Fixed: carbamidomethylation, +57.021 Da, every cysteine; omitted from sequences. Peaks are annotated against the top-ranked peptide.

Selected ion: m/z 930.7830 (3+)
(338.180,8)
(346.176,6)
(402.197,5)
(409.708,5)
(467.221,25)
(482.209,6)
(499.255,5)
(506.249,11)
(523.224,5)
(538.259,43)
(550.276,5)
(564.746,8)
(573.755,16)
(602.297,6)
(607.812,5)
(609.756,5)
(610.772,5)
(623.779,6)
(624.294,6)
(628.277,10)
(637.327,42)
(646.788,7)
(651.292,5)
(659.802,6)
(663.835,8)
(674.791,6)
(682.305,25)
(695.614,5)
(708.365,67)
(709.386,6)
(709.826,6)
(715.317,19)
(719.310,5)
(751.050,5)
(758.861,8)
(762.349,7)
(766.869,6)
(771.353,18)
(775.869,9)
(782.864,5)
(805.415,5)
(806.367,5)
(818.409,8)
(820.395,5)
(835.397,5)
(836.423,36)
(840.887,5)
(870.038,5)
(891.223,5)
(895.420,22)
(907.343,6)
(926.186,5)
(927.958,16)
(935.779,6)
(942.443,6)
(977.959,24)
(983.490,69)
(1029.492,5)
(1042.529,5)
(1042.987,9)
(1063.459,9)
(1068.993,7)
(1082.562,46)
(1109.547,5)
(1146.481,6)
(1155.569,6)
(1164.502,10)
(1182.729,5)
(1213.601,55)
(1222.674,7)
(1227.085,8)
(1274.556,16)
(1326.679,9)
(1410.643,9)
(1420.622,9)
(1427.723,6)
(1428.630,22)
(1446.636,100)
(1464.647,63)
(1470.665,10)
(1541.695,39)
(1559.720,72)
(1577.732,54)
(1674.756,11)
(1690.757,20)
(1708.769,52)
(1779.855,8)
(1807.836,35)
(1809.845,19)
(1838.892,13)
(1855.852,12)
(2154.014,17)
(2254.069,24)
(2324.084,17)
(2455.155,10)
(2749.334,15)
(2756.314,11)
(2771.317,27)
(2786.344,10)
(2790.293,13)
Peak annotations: b14-18 at 1446.64, b15-18 at 1559.72, y8 at 983.49, y6 at 708.37, b14 at 1464.65, y10 at 1213.60, b15 at 1577.73, b16 at 1708.77, y9 at 1082.56, y4 at 538.26, y5 at 637.33, y7 at 836.42, b17 at 1807.84, y3 at 467.22, b13^2 at 682.31, b18^2 at 977.96, b17-18^2 at 895.42, b16-18 at 1690.76, b20 at 2154.01, b22 at 2324.08, b12-18 at 1274.56, b11-18^2 at 573.76, b5 at 628.28, b11 at 1164.50, b10 at 1063.46, y11 at 1326.68, y11^2 at 663.84, y7-18 at 818.41, b23^2 at 1227.09, y2 at 338.18, b20-17^2 at 1068.99, b12^2 at 646.79, b11-18 at 1146.48, y12 at 1427.72, y6-17^2 at 346.18, b10-18^2 at 523.22, y7-18^2 at 409.71, int(TTQA) at 402.20, y14-17^2 at 805.42
Possible identities:
1) QQAHYGGYGTTQATIMVFQAVAEYR [0.99]
PTMs: none
Error: +1.4 ppm
Share of listed intensity explained: 65%
Residues the ladder does not order: Q1-Y5, G6-T10, Y24-R25

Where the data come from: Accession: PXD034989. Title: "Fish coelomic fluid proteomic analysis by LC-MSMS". Peptides were produced with trypsin as the protease. The instrument was timsTOF Pro.